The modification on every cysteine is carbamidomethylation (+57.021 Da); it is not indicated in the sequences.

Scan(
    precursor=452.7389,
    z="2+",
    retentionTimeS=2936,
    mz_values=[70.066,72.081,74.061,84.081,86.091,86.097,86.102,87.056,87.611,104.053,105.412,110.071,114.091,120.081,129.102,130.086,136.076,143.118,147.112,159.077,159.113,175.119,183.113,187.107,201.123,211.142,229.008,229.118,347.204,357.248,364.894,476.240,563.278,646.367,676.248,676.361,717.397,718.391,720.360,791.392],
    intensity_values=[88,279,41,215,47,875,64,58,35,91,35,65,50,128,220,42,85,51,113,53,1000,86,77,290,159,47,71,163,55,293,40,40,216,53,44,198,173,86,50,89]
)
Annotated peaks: 86.097 (L/I immonium) | 563.278 (y5) | 676.361 (y6) | 229.118 (b2) | 201.123 (a2) | 791.392 (y7) | 175.119 (y1) | 347.204 (y3) | 74.061 (T immonium)
Suggested sequence: LDLSETAR 99%
Modifications: none | Theoretical neutral mass: 903.4662 Da | Precursor mass error: -3.2 ppm | Share of listed intensity explained: 32% | Bond coverage: 5 of 7 | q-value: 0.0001 | Source protein: RNA helicase (BATR1942_21115, A0ABM5M4F1) | Location: 597-604 | Taxon: Bacillus atrophaeus | Observed mass: 903.463 Da

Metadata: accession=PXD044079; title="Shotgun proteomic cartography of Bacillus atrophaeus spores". Sampled organism(s): Bacillus atrophaeus ATCC 9372. Recorded for this sample: strain: ATCC 9372; material: spores; extract: SDS-PAGE single band, trypsin digest. The protein sample was treated with trypsin for digestion. Instrument of acquisition: Q Exactive HF.